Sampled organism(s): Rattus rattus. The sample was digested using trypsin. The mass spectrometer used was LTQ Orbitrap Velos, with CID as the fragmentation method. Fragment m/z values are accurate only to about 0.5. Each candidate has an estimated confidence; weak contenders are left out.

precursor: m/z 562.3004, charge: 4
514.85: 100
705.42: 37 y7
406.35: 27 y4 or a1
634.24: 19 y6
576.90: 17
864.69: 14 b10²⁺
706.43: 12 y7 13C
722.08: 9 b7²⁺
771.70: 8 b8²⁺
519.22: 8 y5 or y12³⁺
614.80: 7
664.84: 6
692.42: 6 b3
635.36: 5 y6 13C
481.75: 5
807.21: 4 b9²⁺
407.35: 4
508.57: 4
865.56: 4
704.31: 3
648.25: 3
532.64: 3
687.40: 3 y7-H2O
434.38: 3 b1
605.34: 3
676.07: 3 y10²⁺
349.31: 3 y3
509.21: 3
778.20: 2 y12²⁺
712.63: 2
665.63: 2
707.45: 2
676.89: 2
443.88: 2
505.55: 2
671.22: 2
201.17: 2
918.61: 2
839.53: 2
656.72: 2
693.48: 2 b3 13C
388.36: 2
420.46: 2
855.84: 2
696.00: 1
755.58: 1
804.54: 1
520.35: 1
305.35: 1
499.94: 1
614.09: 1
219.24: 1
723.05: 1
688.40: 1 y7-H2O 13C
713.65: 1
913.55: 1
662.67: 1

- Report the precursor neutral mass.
  That works out to 2245.172 Da: (m/z − 1.00728) × 4.

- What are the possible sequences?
  [iTRAQ8plex]-EEEFGK[iTRAQ8plex]NVADLGSSR [0.99]

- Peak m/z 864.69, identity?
  mz=864.69; ion=b10²⁺; description=the first 10 residues (EEEFGKNVAD), charge 2+

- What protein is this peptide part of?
  Protein transport protein sec16 (Sec16a, A0A8I5ZTA3, Rattus norvegicus), residues 2052 to 2066; it is shared, with other genes numbering 1.